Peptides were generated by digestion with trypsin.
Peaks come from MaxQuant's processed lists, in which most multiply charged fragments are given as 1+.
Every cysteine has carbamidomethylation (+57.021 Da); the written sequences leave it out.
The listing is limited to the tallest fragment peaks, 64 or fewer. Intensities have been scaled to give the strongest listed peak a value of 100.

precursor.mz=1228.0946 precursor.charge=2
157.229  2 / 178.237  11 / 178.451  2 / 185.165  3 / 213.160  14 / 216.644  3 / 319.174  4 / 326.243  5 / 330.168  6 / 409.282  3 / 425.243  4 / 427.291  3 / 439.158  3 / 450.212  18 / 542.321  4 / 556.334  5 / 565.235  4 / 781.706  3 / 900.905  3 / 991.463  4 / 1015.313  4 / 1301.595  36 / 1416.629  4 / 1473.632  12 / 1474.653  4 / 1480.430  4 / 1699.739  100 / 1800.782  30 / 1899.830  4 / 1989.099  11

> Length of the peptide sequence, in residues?
Residues: 22.

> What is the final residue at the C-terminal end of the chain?
Arginine [R].

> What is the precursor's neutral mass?
By the relation M = (m/z − 1.00728) × 2, M is 2454.175 Da.

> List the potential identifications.
VIITEVTPEGN[Deamidated]FYAQNIDMGSR (prob. 99%)

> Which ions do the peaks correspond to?
319.174 y3
450.212 y4
565.235 y5
991.463 y9
1301.595 y11
1416.629 y12
1473.632 y13
1699.739 y15
1800.782 y16
213.160 b2
326.243 b3
427.291 b4
556.334 b5
409.282 b4-H2O
185.165 a2
330.168 internal TEV